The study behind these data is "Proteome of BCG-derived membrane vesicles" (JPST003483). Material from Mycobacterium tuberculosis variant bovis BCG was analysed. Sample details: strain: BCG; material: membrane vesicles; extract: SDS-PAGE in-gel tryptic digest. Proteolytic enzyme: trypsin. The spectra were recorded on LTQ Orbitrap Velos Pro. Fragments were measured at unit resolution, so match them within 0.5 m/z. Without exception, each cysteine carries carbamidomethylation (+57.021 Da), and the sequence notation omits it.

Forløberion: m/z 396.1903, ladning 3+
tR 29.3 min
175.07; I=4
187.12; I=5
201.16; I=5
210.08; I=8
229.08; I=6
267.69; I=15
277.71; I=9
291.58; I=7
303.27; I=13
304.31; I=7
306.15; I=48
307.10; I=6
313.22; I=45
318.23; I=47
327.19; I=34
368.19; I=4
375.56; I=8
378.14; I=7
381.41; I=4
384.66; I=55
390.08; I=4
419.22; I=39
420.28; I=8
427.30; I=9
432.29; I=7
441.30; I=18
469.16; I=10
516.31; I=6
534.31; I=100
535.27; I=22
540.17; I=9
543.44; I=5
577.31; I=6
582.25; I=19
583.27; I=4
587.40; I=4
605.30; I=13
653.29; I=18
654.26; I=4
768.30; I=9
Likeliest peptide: TDHDIADLMR (99%)
Modifications: none; Formula: C48H79N15O18S; Matched intensity: 80%; Bonds covered: 7 of 9; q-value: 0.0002; Precursor neutral mass: 1185.549 Da
Assigned peaks:
ion	m/z
y_1	175.07
y_3^2	210.08
y_4^2	267.69
b_5^2	291.58
y_5^2	303.27
y_2	306.15
b_6-18^2 or y_8-18^3	318.23
b_6^2	327.19
b_7-18^2	375.56
b_7^2	384.66
y_3	419.22
y_3+i	420.28
b_8-18^2	432.29
b_8^2	441.30
b_4	469.16
y_4-18	516.31
y_4	534.31
y_4+i	535.27
y_9^2	543.44
b_5	582.25
b_5+i	583.27
y_5	605.30
b_6	653.29
b_6+i	654.26
b_7	768.30